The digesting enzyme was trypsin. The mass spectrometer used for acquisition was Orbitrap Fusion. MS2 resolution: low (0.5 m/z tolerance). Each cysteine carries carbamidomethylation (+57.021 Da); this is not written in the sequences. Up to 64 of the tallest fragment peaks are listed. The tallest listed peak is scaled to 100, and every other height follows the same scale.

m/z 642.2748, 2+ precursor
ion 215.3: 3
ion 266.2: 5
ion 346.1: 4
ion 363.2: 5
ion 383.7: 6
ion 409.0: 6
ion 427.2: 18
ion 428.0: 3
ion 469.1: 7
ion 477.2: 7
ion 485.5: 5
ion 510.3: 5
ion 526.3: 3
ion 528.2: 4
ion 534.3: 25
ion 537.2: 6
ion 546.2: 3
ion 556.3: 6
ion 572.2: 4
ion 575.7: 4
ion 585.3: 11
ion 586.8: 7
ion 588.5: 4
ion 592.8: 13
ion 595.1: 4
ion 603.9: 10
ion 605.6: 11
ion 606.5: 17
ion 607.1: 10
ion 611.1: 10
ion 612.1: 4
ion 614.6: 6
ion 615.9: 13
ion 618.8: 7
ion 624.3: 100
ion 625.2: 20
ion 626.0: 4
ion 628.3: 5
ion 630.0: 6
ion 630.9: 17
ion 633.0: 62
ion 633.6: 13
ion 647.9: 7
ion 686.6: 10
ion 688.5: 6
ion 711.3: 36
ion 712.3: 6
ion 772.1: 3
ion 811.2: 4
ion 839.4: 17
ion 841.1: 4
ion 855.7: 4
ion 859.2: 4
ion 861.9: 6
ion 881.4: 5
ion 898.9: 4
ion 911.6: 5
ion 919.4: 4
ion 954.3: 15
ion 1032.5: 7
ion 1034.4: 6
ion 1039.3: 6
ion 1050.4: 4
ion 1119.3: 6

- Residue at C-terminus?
  Residue: lysine (K).

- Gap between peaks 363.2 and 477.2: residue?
  Peak-to-peak difference 114.0; matches asparagine (N), residue mass 114.0.

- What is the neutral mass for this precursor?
  1282.535 Da, calculated as (m/z − 1.00728) × 2.

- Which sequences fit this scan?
  ESLDQSM(+15.99)NESK
Estimated probability: 99%

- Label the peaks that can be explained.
  363.2 is y3 +ESK, 477.2 is y4 +N, 624.3 is y5 +M(+15.99), 711.3 is y6 +S, 839.4 is y7 +Q, 954.3 is y8 +D, 534.3 is y9++ +L, 607.1 is y5-NH3, 427.2 is b4-H2O, 556.3 is b5-NH3, 1032.5 is b9-H2O, 633.0 is parent-H2O++, 625.2 is y5 M+1, 712.3 is y6 M+1

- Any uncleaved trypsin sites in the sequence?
  None were missed.

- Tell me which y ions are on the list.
  y3, y4, y5, y6, y7, y8 and y9.

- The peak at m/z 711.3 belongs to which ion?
  The peak at m/z 711.3 comes from y6, that is, the last 6 residues (SMNESK), charge 1+.

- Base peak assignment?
  m/z 624.3 is identified as y5, representing the last 5 residues (MNESK), charge 1+.